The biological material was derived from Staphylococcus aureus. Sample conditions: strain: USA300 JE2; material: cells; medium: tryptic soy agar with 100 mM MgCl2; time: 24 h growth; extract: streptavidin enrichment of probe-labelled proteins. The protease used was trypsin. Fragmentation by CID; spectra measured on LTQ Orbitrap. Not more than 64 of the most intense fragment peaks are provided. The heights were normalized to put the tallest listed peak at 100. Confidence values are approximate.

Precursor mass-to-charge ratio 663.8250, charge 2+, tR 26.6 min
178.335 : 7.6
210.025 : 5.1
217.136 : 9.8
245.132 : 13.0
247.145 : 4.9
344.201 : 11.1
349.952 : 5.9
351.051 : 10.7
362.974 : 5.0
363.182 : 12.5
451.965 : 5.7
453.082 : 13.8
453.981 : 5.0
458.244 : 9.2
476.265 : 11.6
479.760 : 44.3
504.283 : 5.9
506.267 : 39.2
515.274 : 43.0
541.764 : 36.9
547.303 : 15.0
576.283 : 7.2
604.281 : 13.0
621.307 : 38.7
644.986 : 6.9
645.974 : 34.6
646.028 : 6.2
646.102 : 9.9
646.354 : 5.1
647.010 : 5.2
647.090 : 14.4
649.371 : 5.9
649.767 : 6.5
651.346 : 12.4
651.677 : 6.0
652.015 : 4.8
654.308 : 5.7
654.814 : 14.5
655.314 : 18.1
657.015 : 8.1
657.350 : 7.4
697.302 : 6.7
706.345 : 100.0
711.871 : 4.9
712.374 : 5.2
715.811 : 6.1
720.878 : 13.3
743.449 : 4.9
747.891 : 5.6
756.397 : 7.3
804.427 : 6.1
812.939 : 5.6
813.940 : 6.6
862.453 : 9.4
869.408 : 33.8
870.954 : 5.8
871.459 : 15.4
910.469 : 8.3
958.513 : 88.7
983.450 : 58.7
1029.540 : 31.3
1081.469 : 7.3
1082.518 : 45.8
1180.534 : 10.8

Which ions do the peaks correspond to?
y6 at 706.345, y8 at 983.450, y9 at 1082.518, b5 at 621.307, y9²⁺ at 541.764, y7 at 869.408, prec-NH3²⁺ at 655.314, prec-H2O²⁺ at 654.814, b5-NH3 at 604.281, b2 at 245.132, b3 at 344.201, b10 at 1180.534, a2 at 217.136, b4 at 458.244, b9 at 1081.469

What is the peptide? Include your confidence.
#1 MIVNYPTM(+15.99)DVK (prob. 0.99)

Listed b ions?
b2, b3, b4, b5, b9 and b10.

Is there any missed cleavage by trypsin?
Count: 0.